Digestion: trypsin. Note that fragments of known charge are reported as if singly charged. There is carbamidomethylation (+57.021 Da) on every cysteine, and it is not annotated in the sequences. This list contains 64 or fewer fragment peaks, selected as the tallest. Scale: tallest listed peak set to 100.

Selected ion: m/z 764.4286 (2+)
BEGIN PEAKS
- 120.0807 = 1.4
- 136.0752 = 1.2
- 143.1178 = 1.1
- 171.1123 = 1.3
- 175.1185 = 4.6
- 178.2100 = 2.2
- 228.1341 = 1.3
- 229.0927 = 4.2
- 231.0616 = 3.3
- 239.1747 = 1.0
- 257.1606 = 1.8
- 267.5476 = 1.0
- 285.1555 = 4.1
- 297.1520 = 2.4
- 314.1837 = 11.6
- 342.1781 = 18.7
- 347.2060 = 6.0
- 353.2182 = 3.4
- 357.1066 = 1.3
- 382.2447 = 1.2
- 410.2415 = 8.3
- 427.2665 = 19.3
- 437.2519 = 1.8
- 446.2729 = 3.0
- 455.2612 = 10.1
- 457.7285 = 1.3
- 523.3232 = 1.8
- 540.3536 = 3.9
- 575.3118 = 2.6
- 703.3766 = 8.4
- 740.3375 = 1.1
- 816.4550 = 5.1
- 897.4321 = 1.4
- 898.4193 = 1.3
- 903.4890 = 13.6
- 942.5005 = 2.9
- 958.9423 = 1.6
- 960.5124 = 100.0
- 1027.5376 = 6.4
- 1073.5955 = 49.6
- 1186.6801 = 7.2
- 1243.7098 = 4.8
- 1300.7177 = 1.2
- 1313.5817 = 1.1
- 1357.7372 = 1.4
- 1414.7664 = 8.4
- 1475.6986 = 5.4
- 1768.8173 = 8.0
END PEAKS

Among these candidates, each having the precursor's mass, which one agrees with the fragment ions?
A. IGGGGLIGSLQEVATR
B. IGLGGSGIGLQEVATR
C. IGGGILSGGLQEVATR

Candidate A, IGGGGLIGSLQEVATR. Tally of matched b and y ions: 19 for A, 9 for B and 13 for C.

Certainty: 0.99
What each peak is: 143.1178 [a(2)] | 171.1123 [b(2)] | 175.1185 [y(1)] | 228.1341 [b(3)] | 229.0927 [int. GGGG] | 257.1606 [a(4)] | 285.1555 [b(4)] | 314.1837 [a(5)] | 342.1781 [b(5)] | 347.2060 [y(3)] | 427.2665 [a(6)] | 437.2519 [b(6)-18] | 446.2729 [y(4)] | 455.2612 [b(6)] | 575.3118 [y(5)] | 703.3766 [y(6)] | 816.4550 [y(7)] | 903.4890 [y(8)] | 942.5005 [y(9)-18] | 960.5124 [y(9)] | 1073.5955 [y(10)] | 1186.6801 [y(11)] | 1243.7098 [y(12)] | 1300.7177 [y(13)] | 1357.7372 [y(14)] | 1414.7664 [y(15)]